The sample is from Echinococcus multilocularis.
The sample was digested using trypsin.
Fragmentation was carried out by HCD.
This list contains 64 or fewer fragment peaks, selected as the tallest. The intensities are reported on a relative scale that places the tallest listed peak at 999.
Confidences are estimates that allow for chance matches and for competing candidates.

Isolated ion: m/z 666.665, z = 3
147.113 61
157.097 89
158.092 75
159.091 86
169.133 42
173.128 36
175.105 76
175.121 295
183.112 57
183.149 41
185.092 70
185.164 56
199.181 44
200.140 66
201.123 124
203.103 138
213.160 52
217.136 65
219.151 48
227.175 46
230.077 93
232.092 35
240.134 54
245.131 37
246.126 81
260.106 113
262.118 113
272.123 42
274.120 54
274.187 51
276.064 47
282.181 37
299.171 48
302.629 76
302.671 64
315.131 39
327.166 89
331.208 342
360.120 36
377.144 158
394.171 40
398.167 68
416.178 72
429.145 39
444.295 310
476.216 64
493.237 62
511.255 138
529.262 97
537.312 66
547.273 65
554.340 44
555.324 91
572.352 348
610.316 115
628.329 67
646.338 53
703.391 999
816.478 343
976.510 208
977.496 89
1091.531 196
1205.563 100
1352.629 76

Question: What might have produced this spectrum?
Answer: TTSGSIVFNDC(+57.02)IMQLGVR, confident

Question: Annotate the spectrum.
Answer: 175.121 y1, 274.187 y2, 331.208 y3, 444.295 y4, 572.352 y5, 703.391 y6, 816.478 y7, 976.510 y8, 1091.531 y9, 1205.563 y10, 1352.629 y11, 203.103 b2, 547.273 b6, 646.338 b7, 158.092 y1-NH3, 555.324 y5-NH3, 185.092 b2-H2O, 272.123 b3-H2O, 416.178 b5-H2O, 529.262 b6-H2O, 628.329 b7-H2O, 175.105 a2, 157.097 GV internal, 173.128 SI-CO internal, 183.112 SI-H2O internal, 185.164 IV-CO internal, 201.123 SI internal, 213.160 IV internal, 217.136 IM-CO internal, 230.077 ND internal, 232.092 SGS internal, 245.131 IM internal, 246.126 C(+57.02)I-CO internal, 260.106 MQ internal, 262.118 FN internal, 274.120 C(+57.02)I internal, 276.064 DC(+57.02) internal, 299.171 QLG internal, 377.144 FND internal, 476.216 VFND internal

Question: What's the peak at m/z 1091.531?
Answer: That peak, m/z 1091.531, is y9: the last 9 residues (DCIMQLGVR), charge 1+.

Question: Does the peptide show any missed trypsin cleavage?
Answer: Zero missed sites.

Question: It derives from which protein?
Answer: Aldehyde dehydrogenase (A0A068Y8L2), residues 380 to 397.